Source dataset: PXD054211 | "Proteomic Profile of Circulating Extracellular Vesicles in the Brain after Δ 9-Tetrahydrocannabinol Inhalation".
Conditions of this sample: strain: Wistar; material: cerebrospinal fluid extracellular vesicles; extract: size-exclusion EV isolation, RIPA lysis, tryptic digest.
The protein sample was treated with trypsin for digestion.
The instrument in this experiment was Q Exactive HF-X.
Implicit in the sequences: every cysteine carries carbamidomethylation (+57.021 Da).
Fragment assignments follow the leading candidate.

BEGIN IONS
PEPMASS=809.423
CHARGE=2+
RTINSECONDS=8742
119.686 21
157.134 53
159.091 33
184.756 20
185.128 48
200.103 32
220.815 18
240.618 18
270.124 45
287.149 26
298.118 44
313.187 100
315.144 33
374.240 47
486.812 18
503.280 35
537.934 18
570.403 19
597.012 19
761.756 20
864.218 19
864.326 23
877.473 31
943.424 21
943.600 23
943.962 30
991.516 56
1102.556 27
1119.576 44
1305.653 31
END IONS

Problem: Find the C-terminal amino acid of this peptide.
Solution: K (lysine).

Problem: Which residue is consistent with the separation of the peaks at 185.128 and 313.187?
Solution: They sit 128.059 apart, and that matches glutamine (Q) (residue mass 128.059).

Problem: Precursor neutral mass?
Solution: From (m/z − 1.00728) × 2 we get 1616.831 Da.

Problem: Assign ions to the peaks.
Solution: 374.240 = y4, 503.280 = y5, 877.473 = y8, 991.516 = y9, 1119.576 = y10, 1305.653 = y11, 185.128 = b2, 313.187 = b3, 1102.556 = y10-NH3, 157.134 = a2, 200.103 = internal AQ, 287.149 = internal QW-CO, 315.144 = internal QW, 159.091 = imm(W)

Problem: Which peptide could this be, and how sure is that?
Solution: IAQWQNFNLEGGLK (secure, 99%)

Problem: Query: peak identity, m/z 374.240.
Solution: The identity of the m/z 374.240 peak is y4: the last 4 residues (GGLK), charge 1+.

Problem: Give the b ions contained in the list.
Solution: b2 and b3.